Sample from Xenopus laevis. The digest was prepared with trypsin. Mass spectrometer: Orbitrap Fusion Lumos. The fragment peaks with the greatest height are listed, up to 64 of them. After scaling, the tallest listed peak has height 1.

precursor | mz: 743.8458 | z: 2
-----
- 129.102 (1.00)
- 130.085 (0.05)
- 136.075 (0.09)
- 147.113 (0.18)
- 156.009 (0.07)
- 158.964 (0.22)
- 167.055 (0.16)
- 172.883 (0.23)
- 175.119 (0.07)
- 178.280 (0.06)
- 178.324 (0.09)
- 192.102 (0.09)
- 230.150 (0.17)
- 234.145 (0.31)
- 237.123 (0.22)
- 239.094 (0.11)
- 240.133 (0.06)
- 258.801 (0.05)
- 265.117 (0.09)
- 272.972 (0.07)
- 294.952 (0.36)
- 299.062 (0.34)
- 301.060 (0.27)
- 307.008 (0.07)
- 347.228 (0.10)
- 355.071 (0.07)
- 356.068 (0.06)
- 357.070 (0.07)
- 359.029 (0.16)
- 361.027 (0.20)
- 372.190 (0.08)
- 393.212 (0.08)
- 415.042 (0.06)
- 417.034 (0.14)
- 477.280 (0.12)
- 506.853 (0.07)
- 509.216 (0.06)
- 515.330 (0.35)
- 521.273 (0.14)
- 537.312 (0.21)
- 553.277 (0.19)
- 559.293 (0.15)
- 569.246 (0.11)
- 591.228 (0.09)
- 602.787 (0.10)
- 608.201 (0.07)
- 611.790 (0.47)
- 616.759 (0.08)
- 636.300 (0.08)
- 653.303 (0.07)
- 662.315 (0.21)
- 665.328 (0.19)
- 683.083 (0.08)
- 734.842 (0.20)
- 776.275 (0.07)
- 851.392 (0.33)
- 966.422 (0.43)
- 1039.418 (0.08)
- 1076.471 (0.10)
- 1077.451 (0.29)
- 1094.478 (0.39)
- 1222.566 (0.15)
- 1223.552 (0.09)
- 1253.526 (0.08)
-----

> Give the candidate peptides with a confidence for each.
YTKQDGEC[Carbamidomethyl]GTLSK - 0.99

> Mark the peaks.
147.113,y1
234.145,y2
347.228,y3
665.328,y6
851.392,y8
966.422,y9
1094.478,y10
1222.566,y11
611.790,y11++
662.315,y12++
265.117,b2
393.212,b3
521.273,b4
636.300,b5
1039.418,b9
129.102,y1-H2O
130.085,y1-NH3
1076.471,y10-H2O
1077.451,y10-NH3
602.787,y11-H2O++
653.303,y12-H2O++
237.123,a2
734.842,parent-H2O++
230.150,internal-TK
372.190,internal-KQD
136.075,imm. Y